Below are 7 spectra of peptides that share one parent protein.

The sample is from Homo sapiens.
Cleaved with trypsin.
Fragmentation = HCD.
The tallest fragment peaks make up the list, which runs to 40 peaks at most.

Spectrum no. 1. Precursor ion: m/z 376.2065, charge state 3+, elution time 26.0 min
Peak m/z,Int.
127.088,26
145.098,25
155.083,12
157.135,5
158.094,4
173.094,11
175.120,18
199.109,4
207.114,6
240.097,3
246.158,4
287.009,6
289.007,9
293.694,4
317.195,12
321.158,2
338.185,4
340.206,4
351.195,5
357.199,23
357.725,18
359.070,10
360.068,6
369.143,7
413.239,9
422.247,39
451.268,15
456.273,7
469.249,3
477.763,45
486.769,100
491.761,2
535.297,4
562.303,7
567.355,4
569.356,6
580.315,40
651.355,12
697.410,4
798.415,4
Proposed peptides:
1. GPEEQLRAAR (almost certain, 99%)
Explained peaks: a2 (127.088), b2 (155.083), y1-NH3 (158.094), y1 (175.120), y2 (246.158), y5^2+ (293.694), y3 (317.195), y9^3+ (357.199), y6^2+ (357.725), y7-H2O^2+ (413.239), y7^2+ (422.247), y4-NH3 (456.273), y8-H2O^2+ (477.763), y8^2+ (486.769), y9^2+ (535.297), y5-NH3 (569.356), y6-NH3 (697.410)

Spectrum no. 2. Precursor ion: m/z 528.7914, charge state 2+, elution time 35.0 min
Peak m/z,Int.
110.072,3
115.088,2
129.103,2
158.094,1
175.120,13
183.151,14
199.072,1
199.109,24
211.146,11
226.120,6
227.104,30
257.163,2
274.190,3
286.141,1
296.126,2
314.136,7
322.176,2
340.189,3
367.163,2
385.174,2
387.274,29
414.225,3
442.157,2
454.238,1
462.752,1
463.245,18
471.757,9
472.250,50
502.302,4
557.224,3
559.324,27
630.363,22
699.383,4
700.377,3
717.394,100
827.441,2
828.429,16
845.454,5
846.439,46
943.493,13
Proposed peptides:
1. LPQ[Deamidated]SAGDLVR (almost certain, 99%)
Explained peaks: y1-NH3 (158.094), y1 (175.120), a2 (183.151), int PQ[Deamidated]-CO (199.109), b2 (211.146), int PQ[Deamidated] (227.104), y2-NH3 (257.163), y2 (274.190), int GDL (286.141), int PQ[Deamidated]S-H2O (296.126), int PQ[Deamidated]S (314.136), b3-H2O (322.176), b3 (340.189), int PQ[Deamidated]SA (385.174), y3 (387.274), y9-H2O^2+ (463.245), y9^2+ (472.250), y4 (502.302), int PQ[Deamidated]SAGD (557.224), y5 (559.324), y6 (630.363), y7-H2O (699.383), y7 (717.394), y8-H2O (828.429), y8 (846.439), y9 (943.493)

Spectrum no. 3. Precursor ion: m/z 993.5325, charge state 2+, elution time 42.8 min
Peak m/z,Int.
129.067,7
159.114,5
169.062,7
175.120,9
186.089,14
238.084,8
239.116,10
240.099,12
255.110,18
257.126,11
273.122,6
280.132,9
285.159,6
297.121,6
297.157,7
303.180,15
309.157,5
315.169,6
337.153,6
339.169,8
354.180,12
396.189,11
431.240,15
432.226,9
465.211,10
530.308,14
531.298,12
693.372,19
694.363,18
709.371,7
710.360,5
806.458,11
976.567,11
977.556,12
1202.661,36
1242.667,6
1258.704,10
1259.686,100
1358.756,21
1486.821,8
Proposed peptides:
1. GQSVQQVGPQ[Deamidated]GLLYVQQR (almost certain, 99%)
Explained peaks: b2-NH3 (169.062), y1 (175.120), b2 (186.089), b3-H2O (255.110), int QQ (257.126), b3 (273.122), int QVG (285.159), int QSV-H2O (297.157), y2 (303.180), int QSV (315.169), b4-H2O (354.180), y3 (431.240), y4 (530.308), y5 (693.372), b7-H2O (709.371), y6 (806.458), y8 (976.567), y10 (1202.661), y11-NH3 (1242.667), y11 (1259.686), y12 (1358.756), y13 (1486.821)

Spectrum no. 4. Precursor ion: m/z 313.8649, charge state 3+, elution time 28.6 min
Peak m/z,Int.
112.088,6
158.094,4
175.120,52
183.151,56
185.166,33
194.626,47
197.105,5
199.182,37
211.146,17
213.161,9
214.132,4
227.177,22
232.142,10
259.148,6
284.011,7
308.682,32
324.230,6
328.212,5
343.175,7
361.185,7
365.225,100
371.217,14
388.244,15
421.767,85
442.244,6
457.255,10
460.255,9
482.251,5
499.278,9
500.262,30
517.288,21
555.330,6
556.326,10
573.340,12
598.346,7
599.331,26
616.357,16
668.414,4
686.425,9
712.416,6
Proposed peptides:
1. PLLVEGRR (almost certain, 99%)
Explained peaks: Imm-R-NH3 (112.088), y1-NH3 (158.094), y1 (175.120), a2 (183.151), int LV-CO (185.166), y3^2+ (194.626), int LL-CO (199.182), b2 (211.146), int LV (213.161), int GR (214.132), int LL (227.177), y4^2+ (259.148), y5^2+ (308.682), b3 (324.230), int EGR (343.175), y6^2+ (365.225), y3-NH3 (371.217), y3 (388.244), y7^2+ (421.767), int VEGR (442.244), y4-H2O (499.278), y4-NH3 (500.262), y4 (517.288), y5-H2O (598.346), y5-NH3 (599.331), y5 (616.357), y6-NH3 (712.416)

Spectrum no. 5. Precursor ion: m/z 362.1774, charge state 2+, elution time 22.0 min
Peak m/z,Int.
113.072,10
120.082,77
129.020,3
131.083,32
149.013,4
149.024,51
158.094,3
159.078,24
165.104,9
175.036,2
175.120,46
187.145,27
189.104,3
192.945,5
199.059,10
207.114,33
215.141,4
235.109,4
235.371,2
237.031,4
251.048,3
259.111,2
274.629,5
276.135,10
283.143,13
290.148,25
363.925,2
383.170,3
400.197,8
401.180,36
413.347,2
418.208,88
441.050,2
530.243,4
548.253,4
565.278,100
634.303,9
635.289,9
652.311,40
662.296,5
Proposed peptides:
1. ASFQDR (almost certain, 99%)
Explained peaks: Imm-F (120.082), a2 (131.083), y1-NH3 (158.094), b2 (159.078), y1 (175.120), int SF-CO (207.114), int SF (235.109), y4-NH3^2+ (274.629), int FQ (276.135), y4^2+ (283.143), y2 (290.148), y3-H2O (400.197), y3-NH3 (401.180), y3 (418.208), y4-NH3 (548.253), y4 (565.278), y5-H2O (634.303), y5-NH3 (635.289), y5 (652.311)

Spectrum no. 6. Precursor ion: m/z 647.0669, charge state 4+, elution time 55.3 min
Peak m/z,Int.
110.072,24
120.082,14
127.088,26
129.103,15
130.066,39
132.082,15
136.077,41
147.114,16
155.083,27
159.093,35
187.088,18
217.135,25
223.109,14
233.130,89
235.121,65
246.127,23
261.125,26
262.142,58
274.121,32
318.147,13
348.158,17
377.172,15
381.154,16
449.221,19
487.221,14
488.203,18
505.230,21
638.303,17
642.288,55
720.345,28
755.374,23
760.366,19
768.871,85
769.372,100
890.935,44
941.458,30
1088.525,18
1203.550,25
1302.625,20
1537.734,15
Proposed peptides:
1. IGPYSWTPFPHVDFWLHQDDK (almost certain, 99%)
Explained peaks: Imm-H (110.072), Imm-F (120.082), int GP-CO (127.088), y1-H2O (129.103), Imm-Y (136.077), y1 (147.114), int GP (155.083), Imm-W (159.093), int PY-CO (233.130), int PH (235.121), int SW-CO (246.127), int PY (261.125), y2 (262.142), int SW (274.121), int GPY (318.147), int PYS (348.158), y3 (377.172), int HQD (381.154), int PHVD (449.221), y4-H2O (487.221), y4-NH3 (488.203), y4 (505.230), y5 (642.288), y11^2+ (720.345), y6 (755.374), y12-NH3^2+ (760.366), y12^2+ (768.871), y12^2+ M+1 (769.372), y14^2+ (890.935), y7 (941.458), y8 (1088.525), y9 (1203.550), y10 (1302.625)

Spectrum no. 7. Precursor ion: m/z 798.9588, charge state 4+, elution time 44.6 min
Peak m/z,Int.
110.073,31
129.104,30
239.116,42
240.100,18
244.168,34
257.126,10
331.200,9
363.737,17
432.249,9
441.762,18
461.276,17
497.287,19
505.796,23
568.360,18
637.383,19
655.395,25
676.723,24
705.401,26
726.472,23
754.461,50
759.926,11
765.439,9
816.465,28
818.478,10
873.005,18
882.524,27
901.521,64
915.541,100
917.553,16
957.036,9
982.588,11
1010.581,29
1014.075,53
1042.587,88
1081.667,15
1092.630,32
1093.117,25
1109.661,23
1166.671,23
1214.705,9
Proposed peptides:
1. LLRGQSVQQVGPQGLLYVQQRELAVTSPK (almost certain, 99%)
Explained peaks: y1-H2O (129.104), y2 (244.168), int QQ (257.126), y3 (331.200), y4 (432.249), b8^2+ (441.762), b9-NH3^2+ (497.287), b9^2+ (505.796), b5 (568.360), b6-H2O (637.383), b6 (655.395), a7 (726.472), b7 (754.461), y13^2+ (759.926), y14^2+ (816.465), y15^2+ (873.005), b8 (882.524), y16^2+ (901.521), y17-NH3^2+ (957.036), y9-H2O (982.588), b9 (1010.581), y18^2+ (1014.075), y19^2+ (1042.587), b10-NH3 (1092.630), b10 (1109.661), b11 (1166.671)

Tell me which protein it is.
Protein N-terminal asparagine amidohydrolase (NTAN1, Q96AB6).

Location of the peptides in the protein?
PLLVEGRR (2-9), LPQSAGDLVR (12-21), LLRGQSVQQVGPQGLLYVQQRELAVTSPK (32-60), GQSVQQVGPQGLLYVQQR (35-52), ASFQDR (192-197), GPEEQLRAAR (198-207), IGPYSWTPFPHVDFWLHQDDK (227-247).

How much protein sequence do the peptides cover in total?
In residues: 84 of 310, or 27%.